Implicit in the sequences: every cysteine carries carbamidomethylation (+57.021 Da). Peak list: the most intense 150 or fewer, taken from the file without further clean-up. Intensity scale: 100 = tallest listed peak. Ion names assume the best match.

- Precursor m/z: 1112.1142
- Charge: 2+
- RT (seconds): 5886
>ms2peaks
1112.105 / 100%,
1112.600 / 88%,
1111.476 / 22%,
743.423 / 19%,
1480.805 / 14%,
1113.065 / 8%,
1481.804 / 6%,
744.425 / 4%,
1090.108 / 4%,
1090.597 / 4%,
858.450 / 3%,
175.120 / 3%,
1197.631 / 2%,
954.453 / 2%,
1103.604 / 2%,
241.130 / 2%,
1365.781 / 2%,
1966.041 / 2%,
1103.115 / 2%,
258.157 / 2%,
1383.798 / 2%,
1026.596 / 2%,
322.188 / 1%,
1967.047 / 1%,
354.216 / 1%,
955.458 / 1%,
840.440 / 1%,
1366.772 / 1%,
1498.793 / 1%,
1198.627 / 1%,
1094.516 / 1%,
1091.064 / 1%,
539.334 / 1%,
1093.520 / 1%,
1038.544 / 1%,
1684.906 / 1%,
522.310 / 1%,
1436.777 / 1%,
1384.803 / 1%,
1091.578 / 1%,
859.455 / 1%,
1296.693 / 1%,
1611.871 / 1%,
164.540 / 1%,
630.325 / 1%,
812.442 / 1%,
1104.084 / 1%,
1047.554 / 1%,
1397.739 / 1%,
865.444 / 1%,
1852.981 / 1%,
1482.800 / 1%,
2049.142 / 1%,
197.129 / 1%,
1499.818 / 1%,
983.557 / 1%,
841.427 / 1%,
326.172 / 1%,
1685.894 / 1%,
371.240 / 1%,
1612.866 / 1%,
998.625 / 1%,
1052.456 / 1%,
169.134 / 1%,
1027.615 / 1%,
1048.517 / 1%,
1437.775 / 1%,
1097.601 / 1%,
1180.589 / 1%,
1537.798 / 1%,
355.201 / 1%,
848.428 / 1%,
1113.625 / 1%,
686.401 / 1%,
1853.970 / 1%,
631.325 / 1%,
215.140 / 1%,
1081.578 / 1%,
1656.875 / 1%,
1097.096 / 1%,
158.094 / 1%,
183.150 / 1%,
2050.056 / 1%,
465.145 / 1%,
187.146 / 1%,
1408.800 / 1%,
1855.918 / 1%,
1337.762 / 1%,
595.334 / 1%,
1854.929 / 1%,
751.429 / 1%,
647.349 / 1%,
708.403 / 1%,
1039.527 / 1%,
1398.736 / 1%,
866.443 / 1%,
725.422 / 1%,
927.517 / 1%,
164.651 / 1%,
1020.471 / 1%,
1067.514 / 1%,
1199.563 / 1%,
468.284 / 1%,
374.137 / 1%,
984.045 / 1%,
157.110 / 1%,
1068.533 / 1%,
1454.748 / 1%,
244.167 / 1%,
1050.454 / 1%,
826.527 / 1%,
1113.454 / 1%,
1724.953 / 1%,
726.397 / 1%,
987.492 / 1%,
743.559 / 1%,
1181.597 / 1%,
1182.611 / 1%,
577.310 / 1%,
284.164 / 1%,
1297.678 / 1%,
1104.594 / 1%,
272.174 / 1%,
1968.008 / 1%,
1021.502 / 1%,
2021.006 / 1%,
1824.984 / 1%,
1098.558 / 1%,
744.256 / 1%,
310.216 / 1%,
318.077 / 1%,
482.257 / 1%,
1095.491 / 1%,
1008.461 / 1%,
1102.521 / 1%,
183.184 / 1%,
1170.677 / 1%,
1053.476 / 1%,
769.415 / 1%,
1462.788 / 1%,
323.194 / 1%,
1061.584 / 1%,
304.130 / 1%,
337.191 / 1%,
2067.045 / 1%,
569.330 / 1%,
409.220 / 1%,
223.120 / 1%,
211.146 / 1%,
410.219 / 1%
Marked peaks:
mz,ion
175.120,y1 +R
371.240,y3 +PV
539.334,y5 +PA
686.401,y6 +F
743.423,y7 +G
858.450,y8 +N[+0.9840]
987.492,y9 +E
1197.631,y11 +PL
1296.693,y12 +V
1397.739,y13 +T
1498.793,y14 +T
1611.871,y15 +I
1724.953,y16 +I
1966.041,y19 +PGS
983.557,y19^2
1061.584,y20^2 +R
258.157,b2 +TR
725.422,b7
927.517,b9 +TT
1026.596,b10 +V
1365.781,b13 +PLE
1480.805,b14 +N[+0.9840]
1537.798,b15 +G
769.415,b15^2
1684.906,b16 +F
1852.981,b18 +PA
2049.142,b20 +PV
157.110,y1-H2O
158.094,y1-NH3
354.216,y3-NH3
522.310,y5-NH3
726.397,y7-NH3
841.427,y8-NH3
1180.589,y11-NH3
241.130,b2-NH3
708.403,b7-NH3
1462.788,b14-H2O
1824.984,a18
1103.115,precursor-H2O^2
169.134,VP-CO internal
183.150,PL-CO internal
187.146,IT-CO internal
197.129,VP internal
211.146,PL internal
215.140,IT internal
355.201,PGSI internal
468.284,PGSII internal
569.330,PGSIIT internal
744.425,y7 M+1
859.455,y8 M+1
1181.597,y11-NH3 M+1
1182.611,y11-NH3 M+2
1198.627,y11 M+1
1398.736,y13 M+1
1481.804,b14 M+1
1482.800,b14 M+2
1612.866,y15 M+1
1853.970,b18 M+1
1967.047,y19 M+1
Best match: TRPGSIITTVPLEN[+0.9840]GFPAPVR
Confidence: 0.99
Monoisotopic mass: 2222.2059 Da
Matched intensity: 24%
Bond coverage: 15 of 20
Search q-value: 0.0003
From protein: Venom dipeptidyl peptidase 4 (100270778, A0A8R2R648)
Taxon: Bombyx mori
Precursor neutral mass: 2222.214 Da

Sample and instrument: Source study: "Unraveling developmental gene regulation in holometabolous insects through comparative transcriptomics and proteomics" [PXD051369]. The sample was taken from Bombyx mori. Sample conditions: material: whole animal; time: pupa, day 3 post-pupation; stage: pupa. Digestion protease: trypsin. The spectra come from Orbitrap Exploris 480, and fragmentation was by HCD.